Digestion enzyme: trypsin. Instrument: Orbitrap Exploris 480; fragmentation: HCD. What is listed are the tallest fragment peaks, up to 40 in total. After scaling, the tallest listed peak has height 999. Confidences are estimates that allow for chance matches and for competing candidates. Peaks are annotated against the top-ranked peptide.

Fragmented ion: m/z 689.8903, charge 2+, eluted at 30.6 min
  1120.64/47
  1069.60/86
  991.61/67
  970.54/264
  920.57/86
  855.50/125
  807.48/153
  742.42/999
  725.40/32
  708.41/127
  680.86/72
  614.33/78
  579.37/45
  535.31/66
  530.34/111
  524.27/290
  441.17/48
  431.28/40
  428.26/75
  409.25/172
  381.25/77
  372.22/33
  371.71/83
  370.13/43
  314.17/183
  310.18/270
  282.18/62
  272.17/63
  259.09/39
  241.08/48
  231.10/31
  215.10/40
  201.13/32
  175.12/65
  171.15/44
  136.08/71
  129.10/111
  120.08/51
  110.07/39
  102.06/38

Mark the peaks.
y1-H2O: 129.10
int VD: 215.10
a3: 282.18
b3: 310.18
int VVD: 314.17
y7²⁺: 371.71
a4: 381.25
b4: 409.25
y8²⁺: 428.26
y4: 431.28
b5: 524.27
y5: 530.34
y10²⁺: 535.31
y7-NH3: 725.40
y7: 742.42
y8: 855.50
y9: 970.54
y10: 1069.60

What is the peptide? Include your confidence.
  [Gln->pyro-Glu]-QVVVDIPDVAGRK | very strong

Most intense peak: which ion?
The peak at m/z 742.42 is y7: the last 7 residues (PDVAGRK), charge 1+.